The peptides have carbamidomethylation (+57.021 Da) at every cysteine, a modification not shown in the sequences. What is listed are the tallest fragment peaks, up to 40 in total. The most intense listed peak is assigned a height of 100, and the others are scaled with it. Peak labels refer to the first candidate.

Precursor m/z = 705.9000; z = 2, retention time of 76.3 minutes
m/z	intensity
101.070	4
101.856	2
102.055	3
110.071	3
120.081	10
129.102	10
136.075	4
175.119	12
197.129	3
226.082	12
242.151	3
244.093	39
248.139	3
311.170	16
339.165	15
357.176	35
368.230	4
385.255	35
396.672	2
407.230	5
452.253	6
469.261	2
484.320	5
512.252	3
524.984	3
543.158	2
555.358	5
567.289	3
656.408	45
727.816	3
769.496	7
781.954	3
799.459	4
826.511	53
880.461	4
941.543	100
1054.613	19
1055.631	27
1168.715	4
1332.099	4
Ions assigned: [(102.055, "a1"), (175.119, "y1"), (197.129, "internal-VP"), (226.082, "b2-H2O"), (244.093, "b2"), (339.165, "b3-H2O"), (357.176, "b3"), (368.230, "y3-NH3"), (385.255, "y3"), (452.253, "b4-H2O"), (484.320, "y4"), (555.358, "y5"), (656.408, "y6"), (769.496, "y7"), (826.511, "y8"), (941.543, "y9"), (1054.613, "y10")]
Sequence: ENLIDGITAVPIR, probability 99%
PTMs: none; Calculated mass: 1409.7878 Da; Mass error: -1.7 ppm; Bond coverage: 10 of 12; Protein: AT05261p (CG31652, Q58CJ1); Neutral mass: 1409.785 Da

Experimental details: Source species: Drosophila melanogaster. Experimental condition: strain: w1118; material: sperm from seminal vesicles; time: 7 days old; medium: cornmeal medium. The peptides come from proteins digested with trypsin. Measured on Q Exactive.